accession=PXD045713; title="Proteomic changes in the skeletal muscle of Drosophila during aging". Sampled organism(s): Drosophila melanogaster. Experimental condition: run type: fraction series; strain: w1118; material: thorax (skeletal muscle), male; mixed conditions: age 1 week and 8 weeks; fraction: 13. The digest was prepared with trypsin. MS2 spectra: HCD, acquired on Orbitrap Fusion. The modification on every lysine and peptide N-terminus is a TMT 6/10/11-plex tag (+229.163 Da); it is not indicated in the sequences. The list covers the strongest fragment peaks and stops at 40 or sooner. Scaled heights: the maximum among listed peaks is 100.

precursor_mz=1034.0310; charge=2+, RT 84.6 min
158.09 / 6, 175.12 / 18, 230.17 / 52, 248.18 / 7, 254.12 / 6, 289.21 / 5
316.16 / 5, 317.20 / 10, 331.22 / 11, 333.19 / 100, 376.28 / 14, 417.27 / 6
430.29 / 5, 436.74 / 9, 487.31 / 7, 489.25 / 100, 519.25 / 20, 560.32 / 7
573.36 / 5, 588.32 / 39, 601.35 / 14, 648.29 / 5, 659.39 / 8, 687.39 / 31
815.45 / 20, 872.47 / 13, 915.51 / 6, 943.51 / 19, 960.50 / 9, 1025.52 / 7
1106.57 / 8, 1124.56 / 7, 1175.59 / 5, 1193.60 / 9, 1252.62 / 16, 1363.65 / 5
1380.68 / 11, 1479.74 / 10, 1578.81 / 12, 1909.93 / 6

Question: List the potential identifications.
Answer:
1. SGDVVQGAYSLIEADGTR | very high

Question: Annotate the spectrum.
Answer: b_3 (489.25), y_3 (333.19), tag ion (230.17), b_4 (588.32), b_5 (687.39), y_5 (519.25), b_6 (815.45), b_8 (943.51), y_1 (175.12), y_12 (1252.62), b_7 (872.47), y_15 (1578.81), y_13 (1380.68), y_14 (1479.74), b_1 (317.20), b_10 (1193.60), a_5 (659.39), b_9 (1106.57), a_4 (560.32), y_10 (1124.56), parent-17(2+) (1025.52), y_1-17 (158.09), a_8 (915.51), y_6 (648.29), a_1 (289.21), b_10-18 (1175.59), y_3-17 (316.16), y_13-17 (1363.65)

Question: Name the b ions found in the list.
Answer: b1, b3, b4, b5, b6, b7, b8, b9 and b10.